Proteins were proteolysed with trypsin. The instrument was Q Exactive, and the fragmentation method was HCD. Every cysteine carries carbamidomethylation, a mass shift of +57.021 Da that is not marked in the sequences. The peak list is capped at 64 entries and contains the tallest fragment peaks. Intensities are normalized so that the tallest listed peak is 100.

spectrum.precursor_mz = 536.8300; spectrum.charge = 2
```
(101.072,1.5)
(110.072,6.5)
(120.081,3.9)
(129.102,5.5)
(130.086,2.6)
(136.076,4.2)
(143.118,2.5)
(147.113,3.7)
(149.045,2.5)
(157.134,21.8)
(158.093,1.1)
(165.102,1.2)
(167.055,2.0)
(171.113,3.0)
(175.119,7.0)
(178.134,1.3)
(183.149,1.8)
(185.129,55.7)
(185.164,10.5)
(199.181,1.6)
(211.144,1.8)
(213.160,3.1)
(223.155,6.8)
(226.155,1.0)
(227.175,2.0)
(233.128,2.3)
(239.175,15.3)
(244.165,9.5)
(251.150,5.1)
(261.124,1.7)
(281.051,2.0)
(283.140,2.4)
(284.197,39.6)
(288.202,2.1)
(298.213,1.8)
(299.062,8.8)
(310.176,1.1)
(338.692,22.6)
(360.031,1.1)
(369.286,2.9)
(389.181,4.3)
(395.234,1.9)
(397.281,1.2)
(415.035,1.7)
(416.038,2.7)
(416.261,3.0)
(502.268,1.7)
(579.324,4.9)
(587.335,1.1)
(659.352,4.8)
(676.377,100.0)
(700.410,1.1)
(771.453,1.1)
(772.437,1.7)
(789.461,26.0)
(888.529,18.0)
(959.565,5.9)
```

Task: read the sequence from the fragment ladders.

A precursor at m/z 536.8300 with charge 2+ means a neutral mass of 1071.645 Da.

y ions read from the C-terminal end; the starting point is water plus a proton (19.018):
y1 175.119: +156.101 = R
y2 288.202: +113.083 = L/I
y3 416.261: +128.059 = Q
y4 579.324: +163.063 = Y
y5 676.377: +97.053 = P
y6 789.461: +113.084 = L/I
y7 888.529: +99.068 = V
y8 959.565: +71.036 = A
Step from the last y ion to MH+: 113.09 = L/I

The b series goes from the N-terminus, and its starting value is a proton (1.007):
b2 185.129: +184.122 = a gap, perhaps A + L/I
b3 284.197: +99.068 = V
b4 397.281: +113.084 = L/I

The peptide that matches is LAVLPYQLR, with a calculated mass of 1071.644 Da. The masses do not tell L from I, so that choice is not read from the ladders.

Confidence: secure, 99%
What each peak is:
y1: 175.119
y2: 288.202
y3: 416.261
y4: 579.324
y5: 676.377
y5^2+: 338.692
y6: 789.461
y6^2+: 395.234
y7: 888.529
y8: 959.565
b2: 185.129
b3: 284.197
b4: 397.281
y1-NH3: 158.093
y5-NH3: 659.352
y6-NH3: 772.437
a2: 157.134
a4: 369.286
internal-AV-CO: 143.118
internal-AV: 171.113
internal-LP-CO: 183.149
internal-VL-CO: 185.164
internal-LP: 211.144
internal-VL: 213.160
internal-PY-CO: 233.128
internal-PY: 261.124
internal-PYQ: 389.181
internal-LPYQ: 502.268
imm. Q: 101.072
imm. Y: 136.076